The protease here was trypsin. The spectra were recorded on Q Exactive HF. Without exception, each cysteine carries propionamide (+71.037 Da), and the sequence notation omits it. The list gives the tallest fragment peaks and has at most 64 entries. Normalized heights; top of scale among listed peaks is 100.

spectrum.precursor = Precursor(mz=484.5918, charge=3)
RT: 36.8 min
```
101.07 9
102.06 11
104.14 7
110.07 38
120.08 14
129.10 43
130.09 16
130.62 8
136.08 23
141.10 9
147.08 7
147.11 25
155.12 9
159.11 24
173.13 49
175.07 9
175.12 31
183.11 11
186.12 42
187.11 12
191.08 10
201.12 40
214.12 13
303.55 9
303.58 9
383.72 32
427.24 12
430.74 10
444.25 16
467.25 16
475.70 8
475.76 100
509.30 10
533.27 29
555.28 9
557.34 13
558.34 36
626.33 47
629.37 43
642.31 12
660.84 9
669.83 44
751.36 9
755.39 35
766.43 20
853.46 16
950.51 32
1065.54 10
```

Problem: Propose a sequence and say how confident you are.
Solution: LSSVDPSHAAVVNR [firm, 99%]

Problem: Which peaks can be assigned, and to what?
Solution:
110.07 immonium H
147.08 SS-CO internal
159.11 SV-CO internal
173.13 a2
175.07 SS internal
175.12 y1
183.11 b2-H2O
186.12 VN-CO internal
187.11 SV internal
201.12 b2
214.12 VN internal
383.72 y7^2
427.24 y8^2
467.25 y9-NH3^2
475.76 y9^2
533.27 y10^2
558.34 y5
626.33 y12^2
629.37 y6
660.84 y13-H2O^2
669.83 y13^2
766.43 y7
853.46 y8
950.51 y9
1065.54 y10

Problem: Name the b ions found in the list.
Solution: b2.

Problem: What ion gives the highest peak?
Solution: m/z 475.76 = y9^2; the last 9 residues (PSHAAVVNR), charge 2+.

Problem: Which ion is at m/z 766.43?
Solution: The peak at m/z 766.43 comes from y7, that is, the last 7 residues (HAAVVNR), charge 1+.

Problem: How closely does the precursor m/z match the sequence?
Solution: Theoretical m/z = 484.5916, thus error = +0.5 ppm.